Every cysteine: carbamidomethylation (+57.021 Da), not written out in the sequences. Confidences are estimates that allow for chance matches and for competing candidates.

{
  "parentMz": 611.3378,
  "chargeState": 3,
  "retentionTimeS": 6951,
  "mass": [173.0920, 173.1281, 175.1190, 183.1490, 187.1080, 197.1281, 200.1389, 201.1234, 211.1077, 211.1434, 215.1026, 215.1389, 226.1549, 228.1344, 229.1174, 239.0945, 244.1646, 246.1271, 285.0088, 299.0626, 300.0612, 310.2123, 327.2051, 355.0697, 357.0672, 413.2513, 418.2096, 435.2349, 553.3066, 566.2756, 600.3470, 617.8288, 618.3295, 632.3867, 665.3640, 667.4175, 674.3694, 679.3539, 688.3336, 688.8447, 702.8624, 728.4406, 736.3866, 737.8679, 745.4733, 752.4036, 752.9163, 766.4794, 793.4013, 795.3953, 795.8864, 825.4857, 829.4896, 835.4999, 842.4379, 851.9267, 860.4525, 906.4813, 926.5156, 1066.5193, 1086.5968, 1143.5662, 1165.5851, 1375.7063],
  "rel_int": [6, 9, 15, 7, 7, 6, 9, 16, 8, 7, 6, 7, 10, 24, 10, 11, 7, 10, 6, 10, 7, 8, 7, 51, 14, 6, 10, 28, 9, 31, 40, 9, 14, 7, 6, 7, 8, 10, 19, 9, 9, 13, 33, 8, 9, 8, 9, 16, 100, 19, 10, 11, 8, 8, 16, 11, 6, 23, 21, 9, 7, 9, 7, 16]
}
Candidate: ISQKPIVCIGGIMPYR [0.99]
Molecular formula: C82H138N22O21S2
Theoretical neutral mass: 1830.9848 Da
Precursor mass error: +3.7 ppm
Bond coverage: 12 of 15
Source protein: Thiamine-phosphate synthase 1 (thiE1, O66833)
Protein positions: 152-167
Protein's organism: Aquifex aeolicus
Residues whose order the peaks leave open: I1-S2, P5-I6, P14-Y15
Peaks accounted for:
793.4013: y_7
736.3866: y_6
566.2756: y_4
435.2349: y_3
228.1344: IGG internal
906.4813: y_8
926.5156: b_8
201.1234: b_2
766.4794: b_7
1375.7063: y_12
175.1190: y_1
226.1549: KP internal
418.2096: y_3-NH3
679.3539: y_5
1066.5193: y_9
173.1281: a_2
752.4036: y_13^2+
310.2123: PIV internal
667.4175: b_6
211.1434: PI internal
183.1490: PI-CO internal
1165.5851: y_10

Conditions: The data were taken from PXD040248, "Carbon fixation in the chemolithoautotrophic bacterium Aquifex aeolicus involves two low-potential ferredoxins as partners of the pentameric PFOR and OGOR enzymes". Sample species: Aquifex aeolicus. The sample: strain: VF5; material: cells; medium: SME mineral medium with thiosulfate under H2/CO2; time: late exponential phase; extract: total protein extract (5% SDS), S-Trap digestion. Digestion protease: trypsin. The instrument in this experiment was Q Exactive; ions were fragmented by HCD.